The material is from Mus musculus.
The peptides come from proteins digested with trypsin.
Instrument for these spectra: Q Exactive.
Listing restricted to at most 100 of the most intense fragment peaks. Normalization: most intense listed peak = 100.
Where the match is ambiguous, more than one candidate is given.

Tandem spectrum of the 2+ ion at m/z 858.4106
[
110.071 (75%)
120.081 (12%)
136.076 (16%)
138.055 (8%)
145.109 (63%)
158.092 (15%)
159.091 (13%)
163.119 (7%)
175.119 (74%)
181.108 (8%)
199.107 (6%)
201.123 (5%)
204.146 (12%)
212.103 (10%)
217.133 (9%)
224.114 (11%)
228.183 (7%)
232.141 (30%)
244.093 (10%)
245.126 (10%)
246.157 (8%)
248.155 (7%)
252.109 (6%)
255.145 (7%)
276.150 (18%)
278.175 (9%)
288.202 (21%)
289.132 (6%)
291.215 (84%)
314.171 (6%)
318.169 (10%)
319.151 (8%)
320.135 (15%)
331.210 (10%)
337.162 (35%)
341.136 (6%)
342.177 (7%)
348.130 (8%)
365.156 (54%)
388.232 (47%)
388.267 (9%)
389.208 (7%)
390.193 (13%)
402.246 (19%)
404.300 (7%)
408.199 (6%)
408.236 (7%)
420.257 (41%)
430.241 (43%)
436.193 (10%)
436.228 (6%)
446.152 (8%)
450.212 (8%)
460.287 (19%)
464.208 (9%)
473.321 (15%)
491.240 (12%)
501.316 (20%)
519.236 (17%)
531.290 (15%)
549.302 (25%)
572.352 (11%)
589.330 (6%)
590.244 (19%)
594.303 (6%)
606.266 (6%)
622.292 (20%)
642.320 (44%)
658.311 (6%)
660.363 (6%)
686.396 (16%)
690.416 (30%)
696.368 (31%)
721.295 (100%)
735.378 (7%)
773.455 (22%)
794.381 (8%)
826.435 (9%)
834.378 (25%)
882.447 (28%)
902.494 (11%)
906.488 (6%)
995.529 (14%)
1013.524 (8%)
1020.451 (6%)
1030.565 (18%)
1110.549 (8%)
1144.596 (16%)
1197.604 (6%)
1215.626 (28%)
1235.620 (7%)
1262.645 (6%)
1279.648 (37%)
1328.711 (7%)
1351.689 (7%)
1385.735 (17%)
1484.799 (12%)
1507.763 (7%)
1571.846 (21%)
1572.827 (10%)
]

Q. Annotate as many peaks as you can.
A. 291.22 is y1 +K[+144.1021], 420.26 is y2 +E, 549.30 is y3 +E, 696.37 is y4 +F, 882.45 is y5 +W, 995.53 is y6 +I, 1110.55 is y7 +D, 276.15 is b1 +[+144.1021]-M, 390.19 is b2 +N, 519.24 is b3 +E, 606.27 is b4 +S, 721.30 is b5 +D, 834.38 is b6 +I, 1020.45 is b7 +W, 402.25 is y2-H2O, 531.29 is y3-H2O, 248.16 is a1, 491.24 is a3, 446.15 is int NESD, 120.08 is F immonium, 159.09 is W immonium, 145.11 is intact tag

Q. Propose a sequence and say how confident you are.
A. [+144.1021]-MNESDIWFEEK[+144.1021], 99%